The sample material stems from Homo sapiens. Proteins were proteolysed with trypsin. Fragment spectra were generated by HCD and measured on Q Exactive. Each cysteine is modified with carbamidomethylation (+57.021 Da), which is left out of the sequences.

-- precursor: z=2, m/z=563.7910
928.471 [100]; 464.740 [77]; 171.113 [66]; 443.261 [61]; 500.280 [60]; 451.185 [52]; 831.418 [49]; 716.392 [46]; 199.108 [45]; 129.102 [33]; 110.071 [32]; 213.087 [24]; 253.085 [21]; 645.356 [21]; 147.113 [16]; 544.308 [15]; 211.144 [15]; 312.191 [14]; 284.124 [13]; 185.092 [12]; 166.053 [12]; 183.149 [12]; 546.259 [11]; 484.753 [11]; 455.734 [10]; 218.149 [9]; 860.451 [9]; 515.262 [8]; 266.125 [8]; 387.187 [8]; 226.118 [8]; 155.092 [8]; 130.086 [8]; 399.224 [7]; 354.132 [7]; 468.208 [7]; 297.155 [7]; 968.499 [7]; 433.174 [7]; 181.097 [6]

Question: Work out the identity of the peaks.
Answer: y1-H2O = 129.102, y1-NH3 = 130.086, y1 = 147.113, a2 = 171.113, b2-H2O = 181.097, PD-CO internal = 185.092, b2 = 199.108, PD internal = 213.087, y2 = 218.149, PQ internal = 226.118, PDA internal = 284.124, PQA internal = 297.155, y4 = 443.261, y9-H2O++ = 455.734, y9++ = 464.740, y10++ = 515.262, y5 = 544.308, y6 = 645.356, y7 = 716.392, y8 = 831.418, y9 = 928.471

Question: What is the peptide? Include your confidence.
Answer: PTPDATTPQAK, 0.99